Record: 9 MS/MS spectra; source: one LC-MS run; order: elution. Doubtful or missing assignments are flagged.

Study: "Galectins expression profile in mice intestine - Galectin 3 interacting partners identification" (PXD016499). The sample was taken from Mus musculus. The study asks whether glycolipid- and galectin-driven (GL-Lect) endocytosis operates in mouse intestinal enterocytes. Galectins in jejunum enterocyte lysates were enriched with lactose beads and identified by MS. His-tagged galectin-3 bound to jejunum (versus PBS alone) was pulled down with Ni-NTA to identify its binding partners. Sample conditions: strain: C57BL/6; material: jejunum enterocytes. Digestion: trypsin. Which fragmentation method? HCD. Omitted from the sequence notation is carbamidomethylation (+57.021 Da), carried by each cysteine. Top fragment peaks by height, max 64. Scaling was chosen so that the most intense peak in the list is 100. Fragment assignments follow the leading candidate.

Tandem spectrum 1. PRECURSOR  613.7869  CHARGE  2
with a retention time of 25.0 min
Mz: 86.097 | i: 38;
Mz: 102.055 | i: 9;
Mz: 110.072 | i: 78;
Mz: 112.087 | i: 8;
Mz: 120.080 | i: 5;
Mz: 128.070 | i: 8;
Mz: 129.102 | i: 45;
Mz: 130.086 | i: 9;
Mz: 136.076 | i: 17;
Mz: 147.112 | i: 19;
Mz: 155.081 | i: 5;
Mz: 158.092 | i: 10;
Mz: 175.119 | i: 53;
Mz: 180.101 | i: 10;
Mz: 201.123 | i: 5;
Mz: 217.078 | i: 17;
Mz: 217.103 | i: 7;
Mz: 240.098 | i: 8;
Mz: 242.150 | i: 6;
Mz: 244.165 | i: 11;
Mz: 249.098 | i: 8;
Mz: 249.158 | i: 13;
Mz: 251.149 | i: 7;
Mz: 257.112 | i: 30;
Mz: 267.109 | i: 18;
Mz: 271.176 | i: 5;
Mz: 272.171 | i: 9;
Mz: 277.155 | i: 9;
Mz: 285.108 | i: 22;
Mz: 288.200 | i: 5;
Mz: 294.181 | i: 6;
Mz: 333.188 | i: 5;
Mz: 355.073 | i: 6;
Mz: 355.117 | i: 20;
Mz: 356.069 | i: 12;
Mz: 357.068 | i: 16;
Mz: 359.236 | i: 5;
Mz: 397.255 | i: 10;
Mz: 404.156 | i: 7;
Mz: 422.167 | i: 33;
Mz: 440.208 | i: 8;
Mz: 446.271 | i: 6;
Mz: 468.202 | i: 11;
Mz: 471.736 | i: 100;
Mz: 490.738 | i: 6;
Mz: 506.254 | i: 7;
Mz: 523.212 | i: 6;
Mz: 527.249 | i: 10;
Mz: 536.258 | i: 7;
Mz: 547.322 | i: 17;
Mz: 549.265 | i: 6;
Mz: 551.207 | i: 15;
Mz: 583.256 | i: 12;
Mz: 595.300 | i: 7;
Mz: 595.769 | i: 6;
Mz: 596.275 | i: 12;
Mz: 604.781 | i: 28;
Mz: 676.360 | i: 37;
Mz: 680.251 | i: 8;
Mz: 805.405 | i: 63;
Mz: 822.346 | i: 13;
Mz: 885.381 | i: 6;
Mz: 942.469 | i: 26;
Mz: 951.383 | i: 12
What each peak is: y1 +R = 175.119, y2 +I = 288.200, y3 +A = 359.236, y4 +S = 446.271, y5 +T = 547.322, y6 +E = 676.360, y7 +E = 805.405, y8 +H = 942.469, y8++ = 471.736, y9++ +E = 536.258, b2 +(+26.02)-EE = 285.108, b3 +H = 422.167, b4 +E = 551.207, b5 +E = 680.251, y1-NH3 = 158.092, y2-NH3 = 271.176, y9-H2O++ = 527.249, b3-H2O = 404.156, a1 = 128.070, a2 = 257.112, a4 = 523.212, prec-H2O++ = 604.781, int(EH-H2O) = 249.098, int(EH) = 267.109, imm L/I = 86.097, imm E = 102.055, imm H = 110.072, imm R-NH3 = 112.087
Top candidate: (+26.02)-EEHEETSAIR - probable, 90%
Calculated mass: 1225.5575 Da

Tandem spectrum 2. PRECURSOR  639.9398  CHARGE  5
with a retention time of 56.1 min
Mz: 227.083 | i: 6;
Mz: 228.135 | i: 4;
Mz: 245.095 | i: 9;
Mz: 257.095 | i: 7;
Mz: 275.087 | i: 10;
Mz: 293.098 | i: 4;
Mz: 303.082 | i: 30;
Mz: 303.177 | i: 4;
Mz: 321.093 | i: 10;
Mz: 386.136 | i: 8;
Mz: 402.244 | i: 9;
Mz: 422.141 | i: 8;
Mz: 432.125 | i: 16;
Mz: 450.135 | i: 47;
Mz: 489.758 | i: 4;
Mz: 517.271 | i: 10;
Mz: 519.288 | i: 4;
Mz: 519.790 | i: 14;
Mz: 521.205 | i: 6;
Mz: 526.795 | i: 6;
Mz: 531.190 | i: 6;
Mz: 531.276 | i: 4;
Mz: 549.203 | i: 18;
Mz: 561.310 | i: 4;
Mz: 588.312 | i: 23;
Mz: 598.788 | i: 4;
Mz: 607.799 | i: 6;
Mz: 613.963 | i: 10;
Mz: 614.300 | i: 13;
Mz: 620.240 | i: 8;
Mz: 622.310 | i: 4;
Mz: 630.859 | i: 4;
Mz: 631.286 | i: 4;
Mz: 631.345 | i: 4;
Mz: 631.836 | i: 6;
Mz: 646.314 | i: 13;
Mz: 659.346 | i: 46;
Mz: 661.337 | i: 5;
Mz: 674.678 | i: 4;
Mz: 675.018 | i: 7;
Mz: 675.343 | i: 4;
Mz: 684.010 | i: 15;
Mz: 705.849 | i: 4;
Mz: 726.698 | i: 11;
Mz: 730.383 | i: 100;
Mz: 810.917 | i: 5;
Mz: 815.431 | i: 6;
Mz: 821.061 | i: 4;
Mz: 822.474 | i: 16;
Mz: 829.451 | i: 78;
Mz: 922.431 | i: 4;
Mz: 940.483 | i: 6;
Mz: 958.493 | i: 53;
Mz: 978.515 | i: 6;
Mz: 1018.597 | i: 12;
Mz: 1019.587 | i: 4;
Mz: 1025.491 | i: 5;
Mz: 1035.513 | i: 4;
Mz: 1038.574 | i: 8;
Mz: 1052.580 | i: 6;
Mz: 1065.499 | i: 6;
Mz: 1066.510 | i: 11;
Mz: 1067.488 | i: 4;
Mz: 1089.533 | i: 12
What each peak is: none made
Top candidate: none found

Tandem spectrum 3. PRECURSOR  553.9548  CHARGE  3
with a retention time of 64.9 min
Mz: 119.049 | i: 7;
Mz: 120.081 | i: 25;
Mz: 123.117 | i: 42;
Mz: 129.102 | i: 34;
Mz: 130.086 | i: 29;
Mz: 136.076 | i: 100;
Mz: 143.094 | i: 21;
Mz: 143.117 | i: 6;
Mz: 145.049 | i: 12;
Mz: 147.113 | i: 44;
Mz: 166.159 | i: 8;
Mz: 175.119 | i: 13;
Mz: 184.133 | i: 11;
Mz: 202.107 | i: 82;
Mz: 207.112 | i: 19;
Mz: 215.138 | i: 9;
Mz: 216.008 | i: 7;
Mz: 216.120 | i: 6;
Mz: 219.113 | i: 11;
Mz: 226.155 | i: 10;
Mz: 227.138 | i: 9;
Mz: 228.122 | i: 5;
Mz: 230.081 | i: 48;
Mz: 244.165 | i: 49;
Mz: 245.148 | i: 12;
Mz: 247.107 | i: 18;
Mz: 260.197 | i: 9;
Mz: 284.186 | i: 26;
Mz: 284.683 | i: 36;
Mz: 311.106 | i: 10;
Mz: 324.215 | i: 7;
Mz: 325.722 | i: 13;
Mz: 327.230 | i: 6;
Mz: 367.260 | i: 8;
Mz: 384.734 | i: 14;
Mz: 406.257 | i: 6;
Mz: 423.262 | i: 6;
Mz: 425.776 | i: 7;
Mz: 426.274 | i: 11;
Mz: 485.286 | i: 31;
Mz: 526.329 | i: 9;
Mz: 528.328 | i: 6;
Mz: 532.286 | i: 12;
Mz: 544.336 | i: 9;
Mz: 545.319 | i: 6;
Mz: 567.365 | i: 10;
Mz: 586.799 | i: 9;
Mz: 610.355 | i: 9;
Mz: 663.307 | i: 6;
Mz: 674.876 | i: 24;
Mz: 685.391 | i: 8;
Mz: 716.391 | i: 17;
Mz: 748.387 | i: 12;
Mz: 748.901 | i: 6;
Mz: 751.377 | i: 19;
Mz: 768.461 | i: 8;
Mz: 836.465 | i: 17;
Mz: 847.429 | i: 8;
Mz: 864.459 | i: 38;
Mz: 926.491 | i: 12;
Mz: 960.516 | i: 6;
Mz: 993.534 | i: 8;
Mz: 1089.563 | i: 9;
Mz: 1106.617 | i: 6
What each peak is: y1 +K = 147.113, y2 +I = 260.197, y3 +Y = 423.262, y8 = 993.534, y9 +L = 1106.617, y10++ +L = 610.355, y11++ +E = 674.876, y12++ +M(+15.99) = 748.387, b2 +YM(+15.99) = 311.106, y1-H2O = 129.102, y1-NH3 = 130.086, y12-CH4SO++ = 716.391, b2-CH4SO = 247.107, prec-CH4SO+++ = 532.286, imm Y = 136.076
Top candidate: YM(+15.99)ELLALRDDYIK isolated at M+1 - confident, 99%
Chemical formula: C75H119N17O23S; Calculated mass: 1657.8385 Da

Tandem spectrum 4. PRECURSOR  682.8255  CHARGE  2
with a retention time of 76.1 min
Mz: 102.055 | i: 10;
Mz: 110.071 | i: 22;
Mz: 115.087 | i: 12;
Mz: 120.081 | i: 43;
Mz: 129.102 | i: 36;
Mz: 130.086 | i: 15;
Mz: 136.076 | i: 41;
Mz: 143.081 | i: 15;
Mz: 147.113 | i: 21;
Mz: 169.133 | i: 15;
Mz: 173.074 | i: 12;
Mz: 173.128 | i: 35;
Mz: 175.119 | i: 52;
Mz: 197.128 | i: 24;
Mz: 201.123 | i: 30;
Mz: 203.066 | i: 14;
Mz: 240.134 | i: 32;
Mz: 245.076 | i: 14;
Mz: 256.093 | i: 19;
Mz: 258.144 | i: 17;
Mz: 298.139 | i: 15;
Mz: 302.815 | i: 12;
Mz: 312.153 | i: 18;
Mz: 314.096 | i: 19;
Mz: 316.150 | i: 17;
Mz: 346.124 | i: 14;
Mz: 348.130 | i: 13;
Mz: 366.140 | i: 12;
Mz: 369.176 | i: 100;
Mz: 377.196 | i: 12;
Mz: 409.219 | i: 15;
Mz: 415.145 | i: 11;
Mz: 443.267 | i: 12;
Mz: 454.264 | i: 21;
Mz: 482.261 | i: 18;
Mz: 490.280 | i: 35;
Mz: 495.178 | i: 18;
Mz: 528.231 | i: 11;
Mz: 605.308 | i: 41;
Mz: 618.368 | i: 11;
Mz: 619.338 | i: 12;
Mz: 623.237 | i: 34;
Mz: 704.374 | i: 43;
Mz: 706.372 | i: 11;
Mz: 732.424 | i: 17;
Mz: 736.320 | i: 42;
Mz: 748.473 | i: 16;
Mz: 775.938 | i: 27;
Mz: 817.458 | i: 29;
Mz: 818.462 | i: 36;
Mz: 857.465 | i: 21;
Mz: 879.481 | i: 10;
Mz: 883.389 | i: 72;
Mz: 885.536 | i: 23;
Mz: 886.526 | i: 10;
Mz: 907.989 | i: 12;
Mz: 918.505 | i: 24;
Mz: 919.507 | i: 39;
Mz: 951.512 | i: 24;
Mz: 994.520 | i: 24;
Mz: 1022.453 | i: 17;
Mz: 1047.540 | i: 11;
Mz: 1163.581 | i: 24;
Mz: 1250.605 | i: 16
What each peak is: y1 +R = 175.119, y3 +CC = 495.178, y4 +Q = 623.237, y5 +L = 736.320, y6 +F = 883.389, b2 +(+26.02)-LG = 197.128, b3 +D = 312.153, b4 +G = 369.176, b5 +L = 482.261, a2 = 169.133, a5 = 454.264, imm F = 120.081
Top candidate: (+26.02)-LGDGLFLQCCR - probable, 90%
Calculated mass: 1363.6377 Da

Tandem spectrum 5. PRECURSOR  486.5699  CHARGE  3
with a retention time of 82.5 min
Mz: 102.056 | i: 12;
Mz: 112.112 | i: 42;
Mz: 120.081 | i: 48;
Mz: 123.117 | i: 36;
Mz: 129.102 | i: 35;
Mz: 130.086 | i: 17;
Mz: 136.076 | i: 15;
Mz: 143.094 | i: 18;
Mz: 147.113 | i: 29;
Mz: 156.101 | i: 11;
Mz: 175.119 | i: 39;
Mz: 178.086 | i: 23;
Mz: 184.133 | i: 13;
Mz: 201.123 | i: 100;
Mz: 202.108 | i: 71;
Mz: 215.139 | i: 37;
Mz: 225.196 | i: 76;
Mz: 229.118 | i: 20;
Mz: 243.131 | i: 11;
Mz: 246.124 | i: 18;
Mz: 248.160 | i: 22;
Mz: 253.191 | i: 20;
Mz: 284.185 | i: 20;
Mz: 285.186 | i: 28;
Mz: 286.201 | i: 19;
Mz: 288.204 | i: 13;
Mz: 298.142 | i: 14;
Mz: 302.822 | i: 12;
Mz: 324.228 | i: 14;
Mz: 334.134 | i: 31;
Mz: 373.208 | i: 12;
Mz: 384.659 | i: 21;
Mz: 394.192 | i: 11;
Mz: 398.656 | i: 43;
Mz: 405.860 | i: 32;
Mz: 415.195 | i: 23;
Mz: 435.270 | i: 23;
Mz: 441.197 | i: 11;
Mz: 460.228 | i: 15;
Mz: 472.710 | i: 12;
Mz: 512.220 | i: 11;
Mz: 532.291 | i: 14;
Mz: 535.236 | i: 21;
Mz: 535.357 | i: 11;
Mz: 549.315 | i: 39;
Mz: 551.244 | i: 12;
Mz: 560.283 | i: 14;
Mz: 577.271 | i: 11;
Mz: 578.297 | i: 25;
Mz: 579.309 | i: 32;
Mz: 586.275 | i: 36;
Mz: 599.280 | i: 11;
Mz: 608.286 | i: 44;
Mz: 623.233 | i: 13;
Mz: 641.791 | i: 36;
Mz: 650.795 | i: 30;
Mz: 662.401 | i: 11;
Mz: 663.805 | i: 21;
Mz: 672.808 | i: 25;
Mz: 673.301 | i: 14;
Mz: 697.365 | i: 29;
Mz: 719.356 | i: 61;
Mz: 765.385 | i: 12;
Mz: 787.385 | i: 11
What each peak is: y1 +R = 175.119, y2 +L = 288.204, y3 +F = 435.270, y4 +N = 549.315, y5 +I = 662.401, y7++ +D(+37.95)E = 472.710, y10++ +GLT = 608.286, y10+++ = 405.860, y11++ +E = 672.808, b2 +LE = 243.131, y4-NH3 = 532.291, y10-H2O++ = 599.280, y11-H2O++ = 663.805, a2 = 215.139, imm E = 102.056, imm F = 120.081
Top candidate: LEGLTDEINFLR and a calcium ion in place of two protons (+37.947 Da), position not fixed by the fragments - probable, 90%

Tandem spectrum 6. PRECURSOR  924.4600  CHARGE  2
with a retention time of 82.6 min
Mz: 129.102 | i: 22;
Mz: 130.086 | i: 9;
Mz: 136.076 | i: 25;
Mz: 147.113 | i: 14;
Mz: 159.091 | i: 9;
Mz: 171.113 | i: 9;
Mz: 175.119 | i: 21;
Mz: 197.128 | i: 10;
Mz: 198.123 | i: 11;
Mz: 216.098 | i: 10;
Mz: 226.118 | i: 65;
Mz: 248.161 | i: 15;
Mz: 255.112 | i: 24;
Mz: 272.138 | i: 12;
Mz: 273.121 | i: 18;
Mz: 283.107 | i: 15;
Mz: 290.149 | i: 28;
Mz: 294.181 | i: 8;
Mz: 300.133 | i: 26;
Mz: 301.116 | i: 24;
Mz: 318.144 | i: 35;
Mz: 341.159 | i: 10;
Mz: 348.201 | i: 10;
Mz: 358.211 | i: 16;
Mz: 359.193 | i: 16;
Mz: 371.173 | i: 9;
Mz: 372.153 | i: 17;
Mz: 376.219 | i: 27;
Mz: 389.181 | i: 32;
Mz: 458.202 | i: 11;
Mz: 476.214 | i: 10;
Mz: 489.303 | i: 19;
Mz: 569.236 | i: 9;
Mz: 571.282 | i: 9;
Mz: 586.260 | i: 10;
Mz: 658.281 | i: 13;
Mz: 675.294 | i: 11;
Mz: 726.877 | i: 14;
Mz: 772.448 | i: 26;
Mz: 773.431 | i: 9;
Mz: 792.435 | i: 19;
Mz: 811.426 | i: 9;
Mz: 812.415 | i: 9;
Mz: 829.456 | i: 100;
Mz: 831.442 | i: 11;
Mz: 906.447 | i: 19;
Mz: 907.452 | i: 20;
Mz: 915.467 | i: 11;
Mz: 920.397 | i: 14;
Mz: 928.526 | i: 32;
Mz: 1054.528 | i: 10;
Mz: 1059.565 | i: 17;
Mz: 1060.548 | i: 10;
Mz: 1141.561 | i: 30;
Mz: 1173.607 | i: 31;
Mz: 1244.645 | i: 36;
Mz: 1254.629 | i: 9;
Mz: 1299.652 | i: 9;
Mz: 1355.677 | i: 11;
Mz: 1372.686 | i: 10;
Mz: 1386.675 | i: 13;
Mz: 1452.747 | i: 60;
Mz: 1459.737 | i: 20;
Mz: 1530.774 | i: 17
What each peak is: y1 +K = 147.113, y2 +T = 248.161, y3 +Q = 376.219, y4 +I = 489.303, y7 +GPW = 829.456, y8 +V = 928.526, y9 +M = 1059.565, y10 +N = 1173.607, y11 +A = 1244.645, y13 +SQ = 1459.737, y14 +A = 1530.774, b2 +(+42.01)-QF = 318.144, b3 +A = 389.181, b4 +S = 476.214, b8 = 920.397, y1-H2O = 129.102, y1-NH3 = 130.086, y3-H2O = 358.211, y3-NH3 = 359.193, y12-NH3 = 1355.677, b2-H2O = 300.133, b2-NH3 = 301.116, b3-H2O = 371.173, b3-NH3 = 372.153, b4-H2O = 458.202, b5-H2O = 586.260, b6-NH3 = 658.281, a2 = 290.149, int(SQ) = 216.098, int(GPW) = 341.159, imm W = 159.091
Top candidate: (+42.01)-QFASQANMVGPWIQTK - unlikely, 25%

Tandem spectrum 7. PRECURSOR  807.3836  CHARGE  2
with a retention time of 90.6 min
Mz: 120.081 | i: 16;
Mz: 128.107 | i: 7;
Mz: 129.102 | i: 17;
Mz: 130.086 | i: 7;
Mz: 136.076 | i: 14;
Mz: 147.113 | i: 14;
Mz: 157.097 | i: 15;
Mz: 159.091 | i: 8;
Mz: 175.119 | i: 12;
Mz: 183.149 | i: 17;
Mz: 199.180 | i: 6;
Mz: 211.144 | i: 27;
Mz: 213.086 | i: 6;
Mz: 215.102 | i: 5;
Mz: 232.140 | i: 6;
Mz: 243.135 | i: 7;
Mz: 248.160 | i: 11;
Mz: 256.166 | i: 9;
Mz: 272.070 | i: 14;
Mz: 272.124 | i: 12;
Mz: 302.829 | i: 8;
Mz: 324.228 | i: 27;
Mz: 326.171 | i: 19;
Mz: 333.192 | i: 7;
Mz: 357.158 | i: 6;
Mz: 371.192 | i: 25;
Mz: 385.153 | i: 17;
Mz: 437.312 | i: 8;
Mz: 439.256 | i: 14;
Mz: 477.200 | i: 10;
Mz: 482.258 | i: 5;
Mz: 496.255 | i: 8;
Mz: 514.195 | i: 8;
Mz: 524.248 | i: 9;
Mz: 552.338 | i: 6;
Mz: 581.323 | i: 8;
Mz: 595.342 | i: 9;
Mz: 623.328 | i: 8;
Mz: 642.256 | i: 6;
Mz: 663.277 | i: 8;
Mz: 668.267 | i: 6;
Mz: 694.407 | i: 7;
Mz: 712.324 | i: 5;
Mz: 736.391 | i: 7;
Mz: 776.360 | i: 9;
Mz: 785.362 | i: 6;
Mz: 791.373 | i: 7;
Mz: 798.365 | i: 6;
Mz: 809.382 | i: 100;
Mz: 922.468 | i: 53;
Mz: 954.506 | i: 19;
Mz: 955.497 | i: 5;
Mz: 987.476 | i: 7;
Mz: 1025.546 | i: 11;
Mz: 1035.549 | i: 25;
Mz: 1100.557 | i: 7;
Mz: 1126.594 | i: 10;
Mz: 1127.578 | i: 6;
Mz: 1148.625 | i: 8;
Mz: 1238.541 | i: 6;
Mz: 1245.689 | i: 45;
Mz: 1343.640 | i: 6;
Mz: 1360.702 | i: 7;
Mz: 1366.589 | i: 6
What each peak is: y1 +R = 175.119, y2 +G = 232.140, y4 +YE = 524.248, y6 +LV = 736.391, y8 +FA = 954.506, y9 +A = 1025.546, y10 +T = 1126.594, y12 +GC = 1343.640, b6-H2O = 642.256, a1 = 128.107, a2 = 243.135, imm F = 120.081, imm Y = 136.076
Top candidate: (+42.01)-LDGCTAFALVYEGR - likely, 70%

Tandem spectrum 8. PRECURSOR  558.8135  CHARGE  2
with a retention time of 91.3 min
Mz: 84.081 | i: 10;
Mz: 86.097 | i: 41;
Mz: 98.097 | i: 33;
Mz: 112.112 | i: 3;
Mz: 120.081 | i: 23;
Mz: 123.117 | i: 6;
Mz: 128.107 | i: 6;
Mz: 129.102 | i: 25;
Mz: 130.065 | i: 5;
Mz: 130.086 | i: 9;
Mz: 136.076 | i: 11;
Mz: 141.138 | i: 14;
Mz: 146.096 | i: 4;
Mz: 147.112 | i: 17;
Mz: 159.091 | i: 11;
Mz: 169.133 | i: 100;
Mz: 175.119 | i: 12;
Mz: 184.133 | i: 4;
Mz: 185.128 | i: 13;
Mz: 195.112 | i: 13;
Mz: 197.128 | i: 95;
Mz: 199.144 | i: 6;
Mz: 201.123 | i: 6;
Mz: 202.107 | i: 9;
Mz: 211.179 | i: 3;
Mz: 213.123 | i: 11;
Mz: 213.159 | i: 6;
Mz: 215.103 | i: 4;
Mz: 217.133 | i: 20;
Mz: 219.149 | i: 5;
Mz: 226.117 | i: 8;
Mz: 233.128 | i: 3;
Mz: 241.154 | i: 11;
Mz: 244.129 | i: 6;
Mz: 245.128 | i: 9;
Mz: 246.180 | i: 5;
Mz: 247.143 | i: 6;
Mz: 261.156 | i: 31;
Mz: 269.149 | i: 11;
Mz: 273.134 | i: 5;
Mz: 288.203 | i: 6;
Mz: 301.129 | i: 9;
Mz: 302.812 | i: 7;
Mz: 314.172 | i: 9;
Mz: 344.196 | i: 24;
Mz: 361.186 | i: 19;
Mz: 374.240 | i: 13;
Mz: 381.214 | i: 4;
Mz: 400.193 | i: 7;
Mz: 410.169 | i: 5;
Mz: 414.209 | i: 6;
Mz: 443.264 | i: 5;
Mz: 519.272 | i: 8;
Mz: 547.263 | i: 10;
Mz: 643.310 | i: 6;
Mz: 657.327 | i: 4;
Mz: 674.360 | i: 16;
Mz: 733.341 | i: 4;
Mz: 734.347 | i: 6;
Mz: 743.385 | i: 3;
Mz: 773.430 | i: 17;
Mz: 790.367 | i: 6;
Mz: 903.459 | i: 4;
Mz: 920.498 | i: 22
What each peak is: y1 +K = 147.112, y2 +N = 261.156, y3 +I = 374.240, y5 +NW = 674.360, y6 +V = 773.430, y7 +F = 920.498, b2 +(+26.02)-VA = 197.128, b3 +F = 344.196, b4 +V = 443.264, b6 +NW = 743.385, y1-H2O = 129.102, y1-NH3 = 130.086, y2-NH3 = 244.129, a1 = 98.097, a2 = 169.133, int(FV-CO) = 219.149, int(FV) = 247.143, int(NW-CO) = 273.134, int(NW) = 301.129, int(FVN) = 361.186, int(FVNW) = 547.263, imm K-NH3 = 84.081, imm L/I = 86.097, imm F = 120.081, imm W = 159.091
Top candidate: (+26.02)-VAFVNWINK - probable, 85%
Calculated mass: 1115.6128 Da

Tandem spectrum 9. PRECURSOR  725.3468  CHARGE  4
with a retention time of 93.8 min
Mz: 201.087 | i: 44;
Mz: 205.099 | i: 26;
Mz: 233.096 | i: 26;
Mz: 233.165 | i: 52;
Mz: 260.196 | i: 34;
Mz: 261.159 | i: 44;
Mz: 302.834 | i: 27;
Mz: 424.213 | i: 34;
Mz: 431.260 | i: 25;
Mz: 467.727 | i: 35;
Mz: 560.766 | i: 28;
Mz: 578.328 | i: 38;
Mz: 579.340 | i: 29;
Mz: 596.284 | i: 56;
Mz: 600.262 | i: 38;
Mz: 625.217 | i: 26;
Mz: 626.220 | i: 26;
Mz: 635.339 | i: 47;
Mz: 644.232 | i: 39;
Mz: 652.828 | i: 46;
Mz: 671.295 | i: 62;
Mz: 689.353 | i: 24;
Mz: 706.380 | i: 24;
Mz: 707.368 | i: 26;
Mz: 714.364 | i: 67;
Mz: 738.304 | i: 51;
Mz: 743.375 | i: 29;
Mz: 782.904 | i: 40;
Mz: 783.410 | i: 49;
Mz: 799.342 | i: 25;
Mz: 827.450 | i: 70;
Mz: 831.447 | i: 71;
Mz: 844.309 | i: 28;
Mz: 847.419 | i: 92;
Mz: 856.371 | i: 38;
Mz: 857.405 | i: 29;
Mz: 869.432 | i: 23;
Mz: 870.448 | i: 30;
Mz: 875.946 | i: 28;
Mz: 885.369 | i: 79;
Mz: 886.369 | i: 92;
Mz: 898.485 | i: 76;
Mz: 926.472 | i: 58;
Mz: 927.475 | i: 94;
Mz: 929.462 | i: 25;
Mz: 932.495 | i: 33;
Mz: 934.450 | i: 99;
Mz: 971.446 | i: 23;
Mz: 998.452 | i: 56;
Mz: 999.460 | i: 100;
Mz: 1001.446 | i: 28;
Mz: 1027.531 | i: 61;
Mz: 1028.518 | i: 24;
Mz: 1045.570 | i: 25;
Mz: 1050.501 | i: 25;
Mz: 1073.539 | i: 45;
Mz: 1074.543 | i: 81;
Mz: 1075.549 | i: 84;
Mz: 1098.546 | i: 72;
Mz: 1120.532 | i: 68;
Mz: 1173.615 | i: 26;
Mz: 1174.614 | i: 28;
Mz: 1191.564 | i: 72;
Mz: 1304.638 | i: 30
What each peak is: y5 = 635.339, y7 +PD = 847.419, y7++ = 424.213, y8 +S = 934.450, y8++ = 467.727, y9 +W = 1120.532, y9++ = 560.766, y10 +A = 1191.564, y10++ = 596.284, y11 +I = 1304.638, y11++ = 652.828, y13++ +IF = 782.904, y14++ +W = 875.946, y17++ +GYE = 1050.501, y18+++ +Q = 743.375, b5 = 600.262, b6 +A = 671.295, b7 +Q = 799.342, b8 +G = 856.371, b9-H2O = 1001.446, y13++ M+1 = 783.410
Top candidate: (+42.01)-LDSQNAQGYEWIFIAWSPDHSHVR - probable, 85%
Chemical formula: C132H184N36O39; Calculated mass: 2897.3521 Da